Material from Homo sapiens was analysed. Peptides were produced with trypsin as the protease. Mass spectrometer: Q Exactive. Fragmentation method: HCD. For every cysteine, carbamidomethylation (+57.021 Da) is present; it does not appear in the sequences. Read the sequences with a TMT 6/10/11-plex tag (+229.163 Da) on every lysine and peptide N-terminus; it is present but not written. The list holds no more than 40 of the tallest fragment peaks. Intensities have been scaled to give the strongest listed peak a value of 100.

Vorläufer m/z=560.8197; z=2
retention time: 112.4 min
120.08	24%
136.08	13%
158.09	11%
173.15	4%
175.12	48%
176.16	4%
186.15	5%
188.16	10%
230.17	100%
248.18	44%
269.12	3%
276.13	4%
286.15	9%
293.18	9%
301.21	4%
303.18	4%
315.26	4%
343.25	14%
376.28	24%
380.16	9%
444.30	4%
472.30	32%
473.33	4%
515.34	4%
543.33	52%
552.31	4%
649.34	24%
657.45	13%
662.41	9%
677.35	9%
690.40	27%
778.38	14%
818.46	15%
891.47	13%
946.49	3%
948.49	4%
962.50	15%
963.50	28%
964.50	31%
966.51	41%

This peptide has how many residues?
Residues: 7.

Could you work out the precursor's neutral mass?
Applying (m/z − 1.00728) × 2 yields 1119.625 Da.

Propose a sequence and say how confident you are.
1. LEAFQQR [confident, 99%]

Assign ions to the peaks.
{"230.17": "whole tag", "543.33": "b3", "175.12": "y1", "472.30": "b2", "690.40": "b4", "120.08": "imm F", "649.34": "y5", "818.46": "b5", "778.38": "y6", "343.25": "b1", "158.09": "y1-NH3", "286.15": "y2-NH3", "662.41": "a4", "552.31": "prec-NH3^2", "315.26": "a1", "303.18": "y2", "276.13": "FQ internal", "515.34": "a3", "444.30": "a2"}

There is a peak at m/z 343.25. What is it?
That peak, m/z 343.25, is b1: the first residue (L), charge 1+.